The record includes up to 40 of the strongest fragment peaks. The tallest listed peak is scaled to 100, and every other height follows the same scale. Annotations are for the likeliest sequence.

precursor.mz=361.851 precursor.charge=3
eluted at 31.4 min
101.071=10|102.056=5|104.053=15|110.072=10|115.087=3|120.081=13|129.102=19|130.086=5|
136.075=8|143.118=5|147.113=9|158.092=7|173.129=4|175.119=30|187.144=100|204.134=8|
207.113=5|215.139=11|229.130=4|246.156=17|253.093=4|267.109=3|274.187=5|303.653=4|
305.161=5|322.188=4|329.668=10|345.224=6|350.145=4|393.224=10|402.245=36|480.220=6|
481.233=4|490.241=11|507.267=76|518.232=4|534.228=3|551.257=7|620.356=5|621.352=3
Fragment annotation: 175.119 y1 +R | 246.156 y2 +A | 345.224 y3 +V | 402.245 y4 +G | 480.220 b4 | 551.257 b5 +A | 158.092 y1-17 | 229.130 y2-17 | 534.228 b5-17 | 104.053 imm(M) | 110.072 imm(H)
Putative peptide: NLHDAMGVAR
Confidence: 99%
Alternatives: none close
Elemental formula: C44H74N16O14S
Calculated mass: 1082.5291 Da
Bond coverage: 6 of 9
Stretches of unproven order: N1-D4

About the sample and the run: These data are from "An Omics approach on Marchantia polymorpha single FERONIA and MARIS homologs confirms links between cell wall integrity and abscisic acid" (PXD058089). Sample species: Marchantia polymorpha. Digestion enzyme: trypsin. Instrument: Q Exactive Plus; fragmentation: HCD.